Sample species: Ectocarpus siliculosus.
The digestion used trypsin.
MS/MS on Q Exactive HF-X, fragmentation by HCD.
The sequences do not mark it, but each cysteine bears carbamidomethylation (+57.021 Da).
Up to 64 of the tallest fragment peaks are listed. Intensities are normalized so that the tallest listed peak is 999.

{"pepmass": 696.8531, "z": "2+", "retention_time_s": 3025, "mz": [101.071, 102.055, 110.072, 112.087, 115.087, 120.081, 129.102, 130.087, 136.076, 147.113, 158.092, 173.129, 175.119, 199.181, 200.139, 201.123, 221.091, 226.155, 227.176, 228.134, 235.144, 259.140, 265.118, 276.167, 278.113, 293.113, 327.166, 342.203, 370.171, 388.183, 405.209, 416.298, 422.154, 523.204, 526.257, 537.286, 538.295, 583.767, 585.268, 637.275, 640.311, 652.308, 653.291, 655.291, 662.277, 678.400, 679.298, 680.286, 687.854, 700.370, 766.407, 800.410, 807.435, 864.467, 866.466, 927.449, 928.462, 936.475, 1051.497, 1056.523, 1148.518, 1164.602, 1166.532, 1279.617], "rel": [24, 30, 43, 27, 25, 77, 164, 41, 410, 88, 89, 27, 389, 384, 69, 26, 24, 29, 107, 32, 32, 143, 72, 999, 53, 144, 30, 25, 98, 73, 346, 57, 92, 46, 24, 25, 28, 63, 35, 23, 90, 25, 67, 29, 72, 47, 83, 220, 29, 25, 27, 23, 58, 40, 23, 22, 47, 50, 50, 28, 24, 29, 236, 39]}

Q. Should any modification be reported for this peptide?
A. No modification to report.

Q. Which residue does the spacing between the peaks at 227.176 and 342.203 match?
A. The spacing comes out at 115.027. That corresponds to aspartate (D), residue mass 115.027.

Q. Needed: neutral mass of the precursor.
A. It comes to 1391.692 Da, via (m/z − 1.00728) × 2.

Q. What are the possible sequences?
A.
1. IIDDEEFDRLK (secure, 99%)

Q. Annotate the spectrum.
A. imm E at 102.055, imm R-NH3 at 112.087, imm F at 120.081, y1-H2O at 129.102, y1-NH3 at 130.087, y1 at 147.113, a2 at 199.181, b2 at 227.176, b3 at 342.203, y3 at 416.298, y8^2 at 526.257, y9^2 at 583.767, y10^2 at 640.311, y5 at 678.400, parent-H2O^2 at 687.854, y6 at 807.435, y7 at 936.475, y8 at 1051.497, y9-H2O at 1148.518, y9 at 1166.532, y10 at 1279.617